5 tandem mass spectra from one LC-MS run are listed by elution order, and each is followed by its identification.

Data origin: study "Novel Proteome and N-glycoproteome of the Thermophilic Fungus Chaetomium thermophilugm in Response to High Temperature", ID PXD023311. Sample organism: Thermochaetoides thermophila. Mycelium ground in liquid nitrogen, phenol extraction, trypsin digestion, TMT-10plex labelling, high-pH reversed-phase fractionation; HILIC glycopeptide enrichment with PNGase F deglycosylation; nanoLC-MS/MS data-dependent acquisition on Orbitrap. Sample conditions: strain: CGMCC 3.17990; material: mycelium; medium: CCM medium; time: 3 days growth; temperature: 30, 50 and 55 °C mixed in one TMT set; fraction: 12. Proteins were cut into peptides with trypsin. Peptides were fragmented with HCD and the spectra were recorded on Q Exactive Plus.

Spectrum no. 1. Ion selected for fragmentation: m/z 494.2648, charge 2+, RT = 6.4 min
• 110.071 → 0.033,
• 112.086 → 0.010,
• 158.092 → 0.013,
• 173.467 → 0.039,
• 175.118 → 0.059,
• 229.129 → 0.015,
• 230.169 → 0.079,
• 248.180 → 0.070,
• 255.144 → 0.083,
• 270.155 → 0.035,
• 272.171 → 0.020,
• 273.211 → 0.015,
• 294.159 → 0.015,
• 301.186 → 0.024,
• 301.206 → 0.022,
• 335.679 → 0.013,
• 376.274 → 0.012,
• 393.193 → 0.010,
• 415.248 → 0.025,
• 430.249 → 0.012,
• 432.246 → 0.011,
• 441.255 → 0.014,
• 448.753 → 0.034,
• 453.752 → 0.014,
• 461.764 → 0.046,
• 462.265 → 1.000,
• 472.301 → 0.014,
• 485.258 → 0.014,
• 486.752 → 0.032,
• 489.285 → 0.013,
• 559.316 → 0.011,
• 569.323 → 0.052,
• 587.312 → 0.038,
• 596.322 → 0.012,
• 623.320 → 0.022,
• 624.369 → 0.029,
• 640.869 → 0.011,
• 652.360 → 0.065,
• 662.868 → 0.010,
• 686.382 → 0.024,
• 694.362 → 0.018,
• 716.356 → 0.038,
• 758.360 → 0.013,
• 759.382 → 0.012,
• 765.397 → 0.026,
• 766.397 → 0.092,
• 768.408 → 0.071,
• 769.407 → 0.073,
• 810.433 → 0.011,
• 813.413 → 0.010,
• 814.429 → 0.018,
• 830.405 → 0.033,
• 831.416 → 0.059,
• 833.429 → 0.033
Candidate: [+229.1629]-AGGPGM[+15.9949]PR [0.90]
Mods: a TMT 6/10/11-plex tag on the N-terminus and oxidation on M6
Matched intensity: 59%
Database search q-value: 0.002
Assignments:
| m/z | ion |
|---|---|
| 175.12 | y1+ |
| 272.17 | y2+ |
| 301.21 | b1+ |
| 415.25 | b3+ |
| 569.32 | b5+ |
| 716.36 | b6+ |
| 813.41 | b7+ |
| 158.09 | y1-NH3+ |
| 255.14 | y2-NH3+ |
| 623.32 | y7-CH4SO+ |
| 652.36 | b6-CH4SO+ |
| 273.21 | a1+ |
| 462.27 | prec-CH4SO++ |
| 485.26 | prec-H2O++ |
| 112.09 | immonium R-NH3 |
| 230.17 | cleaved tag |

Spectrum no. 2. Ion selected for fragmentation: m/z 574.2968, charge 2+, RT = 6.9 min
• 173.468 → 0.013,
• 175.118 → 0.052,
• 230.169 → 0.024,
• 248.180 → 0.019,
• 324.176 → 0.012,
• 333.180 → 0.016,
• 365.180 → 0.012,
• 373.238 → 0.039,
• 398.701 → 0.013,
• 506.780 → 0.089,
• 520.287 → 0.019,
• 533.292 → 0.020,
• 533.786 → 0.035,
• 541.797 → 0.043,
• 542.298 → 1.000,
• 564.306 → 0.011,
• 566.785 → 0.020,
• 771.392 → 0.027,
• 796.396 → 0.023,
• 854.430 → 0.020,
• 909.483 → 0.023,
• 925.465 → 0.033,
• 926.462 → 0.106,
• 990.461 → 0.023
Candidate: [+229.1629]-M[+15.9949]NHTMIR [0.90]
Mods: a TMT 6/10/11-plex tag on the N-terminus and oxidation on M1
Matched intensity: 70%
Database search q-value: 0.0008
Assignments:
| m/z | ion |
|---|---|
| 175.12 | y1+ |
| 520.29 | y4+ |
| 771.39 | y6+ |
| 365.18 | b4++ |
| 564.31 | b3-CH4SO+ |
| 796.40 | b5-CH4SO+ |
| 909.48 | b6-CH4SO+ |
| 542.30 | prec-CH4SO++ |
| 230.17 | cleaved tag |

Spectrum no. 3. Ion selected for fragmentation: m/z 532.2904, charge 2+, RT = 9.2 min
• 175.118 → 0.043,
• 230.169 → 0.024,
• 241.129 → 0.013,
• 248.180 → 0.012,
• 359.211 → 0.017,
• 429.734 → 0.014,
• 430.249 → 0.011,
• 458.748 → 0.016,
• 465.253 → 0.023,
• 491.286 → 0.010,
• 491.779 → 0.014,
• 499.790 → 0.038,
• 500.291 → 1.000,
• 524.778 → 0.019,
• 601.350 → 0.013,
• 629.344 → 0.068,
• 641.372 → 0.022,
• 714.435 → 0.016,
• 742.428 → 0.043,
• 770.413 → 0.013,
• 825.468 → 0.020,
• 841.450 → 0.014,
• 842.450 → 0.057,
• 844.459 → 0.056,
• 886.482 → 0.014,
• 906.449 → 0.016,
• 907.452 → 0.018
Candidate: [+229.1629]-EAAQLM[+15.9949]R [0.90]
Mods: a TMT 6/10/11-plex tag on the N-terminus and oxidation on M6
Matched intensity: 79%
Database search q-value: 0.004
Assignments:
| m/z | ion |
|---|---|
| 175.12 | y1+ |
| 359.21 | b1+ |
| 430.25 | b2+ |
| 629.34 | b4+ |
| 742.43 | b5+ |
| 641.37 | y6-CH4SO+ |
| 825.47 | b6-CH4SO+ |
| 601.35 | a4+ |
| 714.44 | a5+ |
| 500.29 | prec-CH4SO++ |
| 230.17 | cleaved tag |

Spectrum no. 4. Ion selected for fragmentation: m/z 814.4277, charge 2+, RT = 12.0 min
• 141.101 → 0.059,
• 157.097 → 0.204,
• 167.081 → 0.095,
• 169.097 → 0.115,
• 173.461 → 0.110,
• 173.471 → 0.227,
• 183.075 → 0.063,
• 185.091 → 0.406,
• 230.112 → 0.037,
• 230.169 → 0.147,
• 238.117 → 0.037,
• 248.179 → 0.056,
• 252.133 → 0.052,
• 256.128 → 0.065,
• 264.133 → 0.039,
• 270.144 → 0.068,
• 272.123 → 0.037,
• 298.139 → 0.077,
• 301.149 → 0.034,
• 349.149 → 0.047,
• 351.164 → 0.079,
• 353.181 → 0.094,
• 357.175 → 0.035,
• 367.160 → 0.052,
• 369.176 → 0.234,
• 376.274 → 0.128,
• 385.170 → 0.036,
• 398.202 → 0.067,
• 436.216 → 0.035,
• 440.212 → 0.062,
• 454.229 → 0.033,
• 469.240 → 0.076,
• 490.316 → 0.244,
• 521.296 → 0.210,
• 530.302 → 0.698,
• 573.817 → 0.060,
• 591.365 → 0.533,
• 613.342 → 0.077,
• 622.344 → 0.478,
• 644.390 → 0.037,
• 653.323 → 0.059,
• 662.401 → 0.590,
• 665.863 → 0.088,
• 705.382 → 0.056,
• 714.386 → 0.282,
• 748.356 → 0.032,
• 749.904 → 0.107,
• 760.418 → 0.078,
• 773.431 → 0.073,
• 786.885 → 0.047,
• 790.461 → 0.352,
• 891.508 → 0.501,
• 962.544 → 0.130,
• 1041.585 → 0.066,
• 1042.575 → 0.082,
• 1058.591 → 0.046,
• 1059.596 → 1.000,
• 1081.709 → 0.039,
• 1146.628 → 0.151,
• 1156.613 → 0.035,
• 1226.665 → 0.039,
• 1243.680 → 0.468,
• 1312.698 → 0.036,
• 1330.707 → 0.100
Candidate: [+42.0106]-SAPSPSPATQATNK[+229.1629] [0.99]
Mods: acetylation on the N-terminus and a TMT 6/10/11-plex tag on K14
Matched intensity: 89%
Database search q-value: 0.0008
Assignments:
| m/z | ion |
|---|---|
| 376.27 | y1+ |
| 490.32 | y2+ |
| 591.37 | y3+ |
| 662.40 | y4+ |
| 790.46 | y5+ |
| 891.51 | y6+ |
| 962.54 | y7+ |
| 1059.60 | y8+ |
| 530.30 | y8++ |
| 1146.63 | y9+ |
| 573.82 | y9++ |
| 1243.68 | y10+ |
| 622.34 | y10++ |
| 1330.71 | y11+ |
| 665.86 | y11++ |
| 714.39 | y12++ |
| 749.90 | y13++ |
| 298.14 | b3+ |
| 385.17 | b4+ |
| 644.39 | y4-H2O+ |
| 773.43 | y5-NH3+ |
| 1041.59 | y8-H2O+ |
| 1042.58 | y8-NH3+ |
| 521.30 | y8-H2O++ |
| 1226.67 | y10-NH3+ |
| 613.34 | y10-H2O++ |
| 1312.70 | y11-H2O+ |
| 705.38 | y12-H2O++ |
| 183.08 | b2-H2O+ |
| 367.16 | b4-H2O+ |
| 270.14 | a3+ |
| 357.18 | a4+ |
| 141.10 | internal AP-CO |
| 157.10 | internal PS-CO |
| 167.08 | internal PS-H2O |
| 169.10 | internal AP |
| 185.09 | internal PS |
| 230.11 | internal TQ |
| 238.12 | internal APS-H2O |
| 256.13 | internal APS |
| 272.12 | internal SPS |
| 301.15 | internal ATQ |
| 353.18 | internal APSP |
| 369.18 | internal PSPS |
| 398.20 | internal PATQ |
| 454.23 | internal PSPAT |
| 469.24 | internal PATQA |
| 230.17 | cleaved tag |

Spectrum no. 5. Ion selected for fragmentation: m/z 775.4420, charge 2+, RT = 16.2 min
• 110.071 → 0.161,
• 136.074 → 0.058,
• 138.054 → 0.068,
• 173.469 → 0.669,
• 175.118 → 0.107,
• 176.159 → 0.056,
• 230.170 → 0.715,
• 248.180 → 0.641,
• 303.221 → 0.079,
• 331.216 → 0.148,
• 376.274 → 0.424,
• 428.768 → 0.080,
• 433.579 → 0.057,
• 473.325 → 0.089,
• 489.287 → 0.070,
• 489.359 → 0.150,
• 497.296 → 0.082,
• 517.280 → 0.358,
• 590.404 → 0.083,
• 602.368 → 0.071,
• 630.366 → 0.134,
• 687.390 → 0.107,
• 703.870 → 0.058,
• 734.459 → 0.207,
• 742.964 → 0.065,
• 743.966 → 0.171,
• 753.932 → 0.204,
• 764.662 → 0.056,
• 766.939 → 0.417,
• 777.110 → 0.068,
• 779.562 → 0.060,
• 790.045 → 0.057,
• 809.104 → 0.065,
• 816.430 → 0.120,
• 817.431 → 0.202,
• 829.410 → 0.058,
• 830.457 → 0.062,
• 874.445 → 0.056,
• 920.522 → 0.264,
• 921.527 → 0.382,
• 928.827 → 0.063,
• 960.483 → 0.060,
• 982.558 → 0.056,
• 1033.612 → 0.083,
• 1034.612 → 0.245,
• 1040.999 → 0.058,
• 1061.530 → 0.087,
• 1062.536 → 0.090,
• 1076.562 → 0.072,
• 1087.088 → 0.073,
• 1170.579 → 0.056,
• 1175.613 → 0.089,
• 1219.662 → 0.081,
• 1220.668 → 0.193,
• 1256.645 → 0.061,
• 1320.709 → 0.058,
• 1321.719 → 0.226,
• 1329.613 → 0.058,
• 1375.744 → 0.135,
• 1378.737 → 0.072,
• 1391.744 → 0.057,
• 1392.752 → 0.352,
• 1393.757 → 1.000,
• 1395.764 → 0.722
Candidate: [+229.1629]-TGEIGEGSTLK[+229.1629] [0.99]
Mods: a TMT 6/10/11-plex tag on the N-terminus and a TMT 6/10/11-plex tag on K11
Matched intensity: 34%
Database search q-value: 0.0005
Assignments:
| m/z | ion |
|---|---|
| 376.27 | y1+ |
| 489.36 | y2+ |
| 590.40 | y3+ |
| 734.46 | y5+ |
| 920.52 | y7+ |
| 1033.61 | y8+ |
| 1219.66 | y10+ |
| 331.22 | b1+ |
| 517.28 | b3+ |
| 630.37 | b4+ |
| 687.39 | b5+ |
| 816.43 | b6+ |
| 960.48 | b8+ |
| 1061.53 | b9+ |
| 303.22 | a1+ |
| 489.29 | a3+ |
| 602.37 | a4+ |
| 766.94 | prec-NH3++ |
| 230.17 | cleaved tag |
| 1062.54 | b9+ isotope |